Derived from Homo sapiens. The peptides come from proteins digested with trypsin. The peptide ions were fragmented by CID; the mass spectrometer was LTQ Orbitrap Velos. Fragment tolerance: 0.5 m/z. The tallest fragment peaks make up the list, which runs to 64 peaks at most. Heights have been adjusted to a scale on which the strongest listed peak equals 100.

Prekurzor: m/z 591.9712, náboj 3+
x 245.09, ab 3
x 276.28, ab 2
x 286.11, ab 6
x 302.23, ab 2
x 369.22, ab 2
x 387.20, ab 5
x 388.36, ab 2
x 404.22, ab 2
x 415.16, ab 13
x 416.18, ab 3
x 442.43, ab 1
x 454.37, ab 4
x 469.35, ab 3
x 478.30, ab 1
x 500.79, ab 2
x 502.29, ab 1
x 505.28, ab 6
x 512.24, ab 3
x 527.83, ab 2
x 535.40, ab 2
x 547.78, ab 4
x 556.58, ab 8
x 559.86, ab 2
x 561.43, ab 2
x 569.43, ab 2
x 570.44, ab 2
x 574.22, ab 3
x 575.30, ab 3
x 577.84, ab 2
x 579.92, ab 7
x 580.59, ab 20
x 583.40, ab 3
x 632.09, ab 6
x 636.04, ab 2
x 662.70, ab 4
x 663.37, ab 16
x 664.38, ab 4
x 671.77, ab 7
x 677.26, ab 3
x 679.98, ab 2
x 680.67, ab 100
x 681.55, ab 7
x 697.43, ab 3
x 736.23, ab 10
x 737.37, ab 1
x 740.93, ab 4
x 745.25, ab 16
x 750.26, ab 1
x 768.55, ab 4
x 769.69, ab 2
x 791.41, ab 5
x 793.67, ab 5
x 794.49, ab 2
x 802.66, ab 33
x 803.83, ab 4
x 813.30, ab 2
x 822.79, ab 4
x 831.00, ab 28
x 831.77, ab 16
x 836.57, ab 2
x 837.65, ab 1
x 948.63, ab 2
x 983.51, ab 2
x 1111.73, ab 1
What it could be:
  IGDEPPKVFQASTQTR, confident, 99%
Molecular formula: C77H124N22O26; Error: -7.9 ppm; Explained intensity: 62%; Protein: Myeloid leukemia factor 1 (MLF1, P58340); Protein positions: 116-131; Measured neutral mass: 1772.892 Da
Ion assignments:
x 245.09, ab 3, label ?
x 276.28, ab 2, label y2
x 286.11, ab 6, label b3
x 302.23, ab 2, label ?
x 369.22, ab 2, label ?
x 387.20, ab 5, label ?
x 388.36, ab 2, label ?
x 404.22, ab 2, label y3
x 415.16, ab 13, label b4
x 416.18, ab 3, label b4 13C
x 442.43, ab 1, label ?
x 454.37, ab 4, label ?
x 469.35, ab 3, label ?
x 478.30, ab 1, label ?
x 500.79, ab 2, label ?
x 502.29, ab 1, label ?
x 505.28, ab 6, label y4
x 512.24, ab 3, label b5
x 527.83, ab 2, label ?
x 535.40, ab 2, label ?
x 547.78, ab 4, label ?
x 556.58, ab 8, label b10^2+
x 559.86, ab 2, label ?
x 561.43, ab 2, label ?
x 569.43, ab 2, label ?
x 570.44, ab 2, label ?
x 574.22, ab 3, label ?
x 575.30, ab 3, label ?
x 577.84, ab 2, label ?
x 579.92, ab 7, label ?
x 580.59, ab 20, label ?
x 583.40, ab 3, label ?
x 632.09, ab 6, label y11^2+
x 636.04, ab 2, label ?
x 662.70, ab 4, label ?
x 663.37, ab 16, label y6
x 664.38, ab 4, label y6 13C
x 671.77, ab 7, label ?
x 677.26, ab 3, label ?
x 679.98, ab 2, label ?
x 680.67, ab 100, label y12^2+
x 681.55, ab 7, label ?
x 697.43, ab 3, label ?
x 736.23, ab 10, label y13-H2O^2+ or y13-NH3^2+
x 737.37, ab 1, label ?
x 740.93, ab 4, label ?
x 745.25, ab 16, label y13^2+
x 750.26, ab 1, label ?
x 768.55, ab 4, label ?
x 769.69, ab 2, label ?
x 791.41, ab 5, label y7
x 793.67, ab 5, label ?
x 794.49, ab 2, label ?
x 802.66, ab 33, label y14^2+
x 803.83, ab 4, label ?
x 813.30, ab 2, label ?
x 822.79, ab 4, label ?
x 831.00, ab 28, label y15^2+
x 831.77, ab 16, label ?
x 836.57, ab 2, label ?
x 837.65, ab 1, label ?
x 948.63, ab 2, label ?
x 983.51, ab 2, label b9
x 1111.73, ab 1, label ?